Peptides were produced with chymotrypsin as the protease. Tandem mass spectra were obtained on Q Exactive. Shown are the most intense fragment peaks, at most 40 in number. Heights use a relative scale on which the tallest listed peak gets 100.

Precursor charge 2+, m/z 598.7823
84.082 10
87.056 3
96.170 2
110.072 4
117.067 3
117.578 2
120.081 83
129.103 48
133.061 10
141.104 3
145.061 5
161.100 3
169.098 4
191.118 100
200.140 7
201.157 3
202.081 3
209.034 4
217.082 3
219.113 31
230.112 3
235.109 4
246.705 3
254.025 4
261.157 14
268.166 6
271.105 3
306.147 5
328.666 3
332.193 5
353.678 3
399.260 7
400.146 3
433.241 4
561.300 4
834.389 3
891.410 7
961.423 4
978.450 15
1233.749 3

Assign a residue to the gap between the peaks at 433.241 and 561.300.
The match is glutamine (Q): gap 128.059, residue mass 128.059.

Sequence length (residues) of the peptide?
Number of residues: 12.

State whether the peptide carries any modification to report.
None to report.

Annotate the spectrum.
133.061 y1 +N
261.157 y2 +K
332.193 y3 +A
433.241 y4 +T
561.300 y5 +Q
834.389 y8 +GSE
891.410 y9 +G
978.450 y10 +S
219.113 b2 +AF
306.147 b3 +S
961.423 y10-NH3
191.118 a2
117.067 SG-CO internal
145.061 SG internal
200.140 AK internal
202.081 SGG internal
217.082 SE internal
230.112 QT internal
235.109 FS internal
84.082 imm. K-NH3
87.056 imm. N
120.081 imm. F

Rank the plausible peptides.
AFSGGSEQTAKN
Probability: 99%

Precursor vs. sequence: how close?
Using the theoretical m/z of 598.7807, one obtains an error of +2.6 ppm.

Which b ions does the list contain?
b2 and b3.

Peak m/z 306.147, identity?
The ion observed at m/z 306.147 is b3. It represents the first 3 residues (AFS), charge 1+.

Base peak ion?
The peak at m/z 191.118 belongs to a2, i.e. the first 2 residues (AF), charge 1+, minus CO.